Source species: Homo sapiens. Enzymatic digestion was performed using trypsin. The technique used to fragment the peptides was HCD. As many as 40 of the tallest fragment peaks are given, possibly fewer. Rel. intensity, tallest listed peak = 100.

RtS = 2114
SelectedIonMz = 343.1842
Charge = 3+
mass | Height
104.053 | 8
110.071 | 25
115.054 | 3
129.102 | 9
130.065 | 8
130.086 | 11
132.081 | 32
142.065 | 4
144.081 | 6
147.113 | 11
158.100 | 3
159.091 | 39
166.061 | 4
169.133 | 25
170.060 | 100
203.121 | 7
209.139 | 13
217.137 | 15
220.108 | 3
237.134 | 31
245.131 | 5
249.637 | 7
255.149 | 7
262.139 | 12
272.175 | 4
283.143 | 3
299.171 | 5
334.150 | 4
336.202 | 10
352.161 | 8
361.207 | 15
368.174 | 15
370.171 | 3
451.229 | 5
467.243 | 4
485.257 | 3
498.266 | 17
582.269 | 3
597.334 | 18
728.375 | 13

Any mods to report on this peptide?
No.

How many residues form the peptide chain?
Its length is 8 residues.

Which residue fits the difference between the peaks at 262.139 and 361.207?
The peaks are 99.068 apart, matching valine (V) with residue mass 99.068.

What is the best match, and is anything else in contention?
1. WLMVHVDK (prob. 99%)

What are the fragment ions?
y1 (147.113); y2 (262.139); y3 (361.207); y4 (498.266); y4^2 (249.637); y5 (597.334); y5^2 (299.171); y6 (728.375); y1-18 (129.102); y1-17 (130.086); a2 (272.175); internal VHV (336.202); internal HVD (352.161); internal MVH (368.174); internal VHVD (451.229); internal MVHV (467.243); imm. M (104.053); imm. H (110.071); imm. W (159.091)

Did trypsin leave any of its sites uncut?
Count: 0.

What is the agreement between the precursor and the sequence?
Calculated m/z 343.1846 implies an error of -1.3 ppm.

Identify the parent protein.
Ubiquitin carboxyl-terminal hydrolase 47 (USP47, Q96K76), residues 1051 to 1058.

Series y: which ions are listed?
y1, y2, y3, y4, y5 and y6.